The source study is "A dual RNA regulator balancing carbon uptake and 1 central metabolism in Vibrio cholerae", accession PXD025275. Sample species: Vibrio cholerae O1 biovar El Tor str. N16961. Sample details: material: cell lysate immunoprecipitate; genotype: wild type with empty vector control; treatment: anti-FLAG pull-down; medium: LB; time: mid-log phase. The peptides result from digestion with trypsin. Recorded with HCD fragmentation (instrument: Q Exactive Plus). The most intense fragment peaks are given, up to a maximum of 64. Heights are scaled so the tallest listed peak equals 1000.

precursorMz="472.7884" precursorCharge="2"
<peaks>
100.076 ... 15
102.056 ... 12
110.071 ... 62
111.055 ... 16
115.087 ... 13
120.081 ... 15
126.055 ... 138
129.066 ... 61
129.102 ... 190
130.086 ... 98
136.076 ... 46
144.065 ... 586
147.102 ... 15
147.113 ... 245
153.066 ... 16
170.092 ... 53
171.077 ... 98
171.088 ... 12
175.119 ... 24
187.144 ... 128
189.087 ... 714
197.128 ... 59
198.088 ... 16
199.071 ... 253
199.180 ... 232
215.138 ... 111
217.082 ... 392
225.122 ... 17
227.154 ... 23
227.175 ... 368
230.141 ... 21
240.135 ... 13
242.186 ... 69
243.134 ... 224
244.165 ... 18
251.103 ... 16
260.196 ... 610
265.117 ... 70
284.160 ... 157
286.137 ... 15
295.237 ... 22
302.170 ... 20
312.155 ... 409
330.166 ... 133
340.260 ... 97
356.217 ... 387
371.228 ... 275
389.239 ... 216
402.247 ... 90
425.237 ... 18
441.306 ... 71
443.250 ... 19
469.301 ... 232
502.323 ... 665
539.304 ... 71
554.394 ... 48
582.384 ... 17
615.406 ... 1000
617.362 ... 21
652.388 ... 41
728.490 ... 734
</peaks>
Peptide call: EVTIEIIK
Certainty: 0.65
Alternatives: EVTIIEIK 0.25
Marked peaks for the first candidate:
a1	102.056
y1-H2O	129.102
y1-NH3	130.086
y1	147.113
y2-H2O	242.186
y2	260.196
a3	302.170
b3-H2O	312.155
b3	330.166
IEI internal	356.217
b4-H2O	425.237
b4	443.250
IEII internal	469.301
y4	502.323
y5	615.406